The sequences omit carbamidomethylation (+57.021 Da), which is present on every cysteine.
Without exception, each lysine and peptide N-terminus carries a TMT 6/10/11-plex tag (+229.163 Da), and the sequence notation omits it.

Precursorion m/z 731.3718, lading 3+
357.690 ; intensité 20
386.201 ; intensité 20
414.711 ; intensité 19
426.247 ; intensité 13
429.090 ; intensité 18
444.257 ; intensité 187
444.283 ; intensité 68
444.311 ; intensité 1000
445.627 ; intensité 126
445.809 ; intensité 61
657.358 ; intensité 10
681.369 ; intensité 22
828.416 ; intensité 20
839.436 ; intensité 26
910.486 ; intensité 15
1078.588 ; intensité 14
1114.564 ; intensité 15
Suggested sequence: AGGGAGGGGGAASGPAAGTPSAPGPR
Posterior probability: 90%
Elemental formula: C87[13C]4H147N30[15N]O32
Calculated monoisotopic mass: 2191.0933 Da
From protein: Y box binding protein 2 (Ybx2, D4A3P0)
Residues: 40-65
Observed mass: 2191.094 Da
Ion assignments:
426.25	y4+
657.36	b7+
681.37	y7+
828.42	b10+
839.44	y9+
910.49	y10+

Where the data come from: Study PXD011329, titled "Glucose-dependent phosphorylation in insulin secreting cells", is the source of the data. The sample was taken from Rattus norvegicus. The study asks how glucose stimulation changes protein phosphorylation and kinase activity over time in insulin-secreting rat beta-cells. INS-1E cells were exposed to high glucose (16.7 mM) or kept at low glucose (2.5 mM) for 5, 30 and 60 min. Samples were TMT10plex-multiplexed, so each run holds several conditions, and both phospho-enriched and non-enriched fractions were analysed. Recorded for this sample: strain: INS-1E; material: cell lysate; medium: Krebs-Ringer bicarbonate HEPES buffer; multiplexed conditions: high glucose 16.7 mM and low glucose 2.5 mM at 5, 30 and 60 min. Enzymatic digestion was performed using trypsin. Acquisition was done on LTQ Orbitrap Elite.